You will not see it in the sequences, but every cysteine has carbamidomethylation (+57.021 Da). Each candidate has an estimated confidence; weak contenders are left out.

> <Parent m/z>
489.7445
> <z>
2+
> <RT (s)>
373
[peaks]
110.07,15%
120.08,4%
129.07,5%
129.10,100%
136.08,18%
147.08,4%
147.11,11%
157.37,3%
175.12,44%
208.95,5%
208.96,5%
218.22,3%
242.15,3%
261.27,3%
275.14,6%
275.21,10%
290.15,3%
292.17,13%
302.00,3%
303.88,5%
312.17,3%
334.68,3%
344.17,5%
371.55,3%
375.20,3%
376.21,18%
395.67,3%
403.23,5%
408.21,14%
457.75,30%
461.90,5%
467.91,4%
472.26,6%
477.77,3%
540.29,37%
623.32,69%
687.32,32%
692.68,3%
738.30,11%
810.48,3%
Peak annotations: 175.12 = y1, 290.15 = y2, 403.23 = y3, 540.29 = y4, 687.32 = y5, 344.17 = y5++, 408.21 = y6++, 292.17 = b2, 623.32 = y5-CH4SO, 312.17 = y5-CH4SO++, 376.21 = y6-CH4SO++, 275.14 = b2-NH3, 375.20 = b3-CH4SO, 457.75 = prec-CH4SO++, 110.07 = imm(H), 136.08 = imm(Y)
Proposed peptides:
1. YKM(+15.99)HIDR (prob. 99%)
Matched intensity: 61%
Backbone bonds with an ion: 6 of 6
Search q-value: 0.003
Taxon: Homo sapiens
Residues the ladder does not order: none

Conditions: Species of origin: Homo sapiens. Cleaved with trypsin. Instrument used: Q Exactive. Fragmentation used: HCD.